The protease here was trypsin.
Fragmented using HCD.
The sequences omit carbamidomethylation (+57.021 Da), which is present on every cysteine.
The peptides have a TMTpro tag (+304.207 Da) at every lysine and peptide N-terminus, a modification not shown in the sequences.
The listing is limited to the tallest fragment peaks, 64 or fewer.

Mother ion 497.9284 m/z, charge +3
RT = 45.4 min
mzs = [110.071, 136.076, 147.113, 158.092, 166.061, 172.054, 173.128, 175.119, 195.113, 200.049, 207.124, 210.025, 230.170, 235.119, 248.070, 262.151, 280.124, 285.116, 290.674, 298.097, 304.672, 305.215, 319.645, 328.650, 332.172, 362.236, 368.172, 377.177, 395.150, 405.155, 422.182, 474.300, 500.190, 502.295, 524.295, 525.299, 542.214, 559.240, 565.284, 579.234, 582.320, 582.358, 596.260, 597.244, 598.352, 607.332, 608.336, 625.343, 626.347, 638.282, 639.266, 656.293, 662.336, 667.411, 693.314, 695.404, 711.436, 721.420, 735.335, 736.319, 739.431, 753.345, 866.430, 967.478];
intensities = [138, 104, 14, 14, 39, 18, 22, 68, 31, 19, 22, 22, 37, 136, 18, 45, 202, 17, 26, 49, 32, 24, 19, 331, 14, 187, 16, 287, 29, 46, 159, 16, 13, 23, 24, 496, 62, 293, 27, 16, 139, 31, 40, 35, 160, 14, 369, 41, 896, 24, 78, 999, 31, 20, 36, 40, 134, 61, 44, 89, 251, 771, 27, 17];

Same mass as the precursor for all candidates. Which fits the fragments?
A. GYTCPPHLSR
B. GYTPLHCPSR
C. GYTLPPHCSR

Selected: C, GYTLPPHCSR. b and y ions matched: 7 for A, 9 for B and 15 for C.

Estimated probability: 99%
Peak annotations: H immonium 110.071, Y immonium 136.076, y1-NH3 158.092, y1 175.119, int. PP 195.113, int. PH-CO 207.124, int. PH 235.119, int. CS 248.070, y2 262.151, y4^2 280.124, int. HC 298.097, tag ion 305.215, y5-H2O^2 319.645, y5^2 328.650, int. PPH 332.172, b1 362.236, y6-H2O^2 368.172, y6^2 377.177, int. PHC 395.150, y3-NH3 405.155, y3 422.182, b2 525.299, y4-NH3 542.214, y4 559.240, int. PPHCS 579.234, a3 598.352, b3-H2O 608.336, b3 626.347, y5-H2O 638.282, y5-NH3 639.266, y5 656.293, a4 711.436, b4-H2O 721.420, y6-H2O 735.335, y6-NH3 736.319, b4 739.431, y6 753.345, y7 866.430, y8 967.478